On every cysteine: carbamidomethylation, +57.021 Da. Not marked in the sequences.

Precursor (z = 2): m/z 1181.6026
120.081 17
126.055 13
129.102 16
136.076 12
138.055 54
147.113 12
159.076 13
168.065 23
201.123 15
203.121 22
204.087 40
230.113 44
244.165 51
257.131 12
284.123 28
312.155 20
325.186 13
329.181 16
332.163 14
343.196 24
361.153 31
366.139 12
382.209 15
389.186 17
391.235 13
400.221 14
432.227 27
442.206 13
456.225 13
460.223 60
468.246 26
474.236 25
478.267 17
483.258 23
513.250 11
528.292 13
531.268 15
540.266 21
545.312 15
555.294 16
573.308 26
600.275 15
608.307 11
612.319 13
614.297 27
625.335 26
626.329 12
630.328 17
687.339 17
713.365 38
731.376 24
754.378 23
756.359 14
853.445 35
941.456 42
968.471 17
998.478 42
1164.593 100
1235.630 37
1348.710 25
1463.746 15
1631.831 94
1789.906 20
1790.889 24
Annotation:
y1 +K	147.113
y2 +P	244.165
y3 +F	391.235
y4 +S	478.267
y5 +F	625.335
y6 +E	754.378
y7 +V	853.445
y8 +D	968.471
y10 +PV	1164.593
y11 +A	1235.630
y12 +L	1348.710
y13 +D	1463.746
y15 +PA	1631.831
y17 +GT	1789.906
b3 +MVT	332.163
b4 +G	389.186
b5 +A	460.223
b6 +L	573.308
b7 +G	630.328
b8 +T	731.376
y1-H2O	129.102
y5-NH3	608.307
b6-H2O	555.294
b7-H2O	612.319
b8-H2O	713.365
a2	203.121
a5	432.227
a6	545.312
internal TG	159.076
internal VT	201.123
internal TGA	230.113
internal PAD	284.123
internal PVD	312.155
internal VTGA	329.181
internal TGAL	343.196
internal PADLA	468.246
internal PVDVE	540.266
internal PVDVEF	687.339
F immonium	120.081
Suggested sequence: MVTGALGTPADLAPVDVEFSFPK
Match confidence: 99%
PTMs: none | Formula: C108H168N24O33S | Precursor mass error: -0.8 ppm | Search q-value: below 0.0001 | Protein: Periaxin (Prx, O55103) | Position in protein: 140-162 | Order not fixed by the main ion series: M1-T3, P9-A10, P14-V15

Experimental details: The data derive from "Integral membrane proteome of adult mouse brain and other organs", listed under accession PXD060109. The origin of the sample is Mus musculus. Conditions of this sample: genotype: wild type; material: lung; extract: integral membrane fraction (carbonate-extracted); time: adult. Enzymatic digestion was performed using trypsin.